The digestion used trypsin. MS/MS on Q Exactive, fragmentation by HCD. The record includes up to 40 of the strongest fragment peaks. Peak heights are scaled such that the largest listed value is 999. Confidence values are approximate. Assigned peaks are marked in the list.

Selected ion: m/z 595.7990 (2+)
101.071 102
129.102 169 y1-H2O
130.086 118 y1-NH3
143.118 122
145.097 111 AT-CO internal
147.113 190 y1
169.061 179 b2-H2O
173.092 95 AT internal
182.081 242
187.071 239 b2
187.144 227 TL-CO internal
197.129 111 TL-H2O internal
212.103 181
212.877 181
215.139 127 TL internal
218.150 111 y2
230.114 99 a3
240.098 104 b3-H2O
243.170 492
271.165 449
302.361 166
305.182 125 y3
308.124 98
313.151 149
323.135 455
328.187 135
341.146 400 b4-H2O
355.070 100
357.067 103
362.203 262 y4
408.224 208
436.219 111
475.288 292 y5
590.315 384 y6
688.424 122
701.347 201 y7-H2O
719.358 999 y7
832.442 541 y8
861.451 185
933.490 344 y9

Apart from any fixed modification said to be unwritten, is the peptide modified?
No modifications to list.

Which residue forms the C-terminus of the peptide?
That is lysine (K).

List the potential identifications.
{"EGATLEDLGSAK": "99%"}

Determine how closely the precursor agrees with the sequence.
The calculated m/z comes out at 595.7986, for an error of +0.7 ppm.

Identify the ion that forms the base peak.
m/z 719.358 is identified as y7, representing the last 7 residues (EDLGSAK), charge 1+.

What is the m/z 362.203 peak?
For m/z 362.203, the assignment is y4: the last 4 residues (GSAK), charge 1+.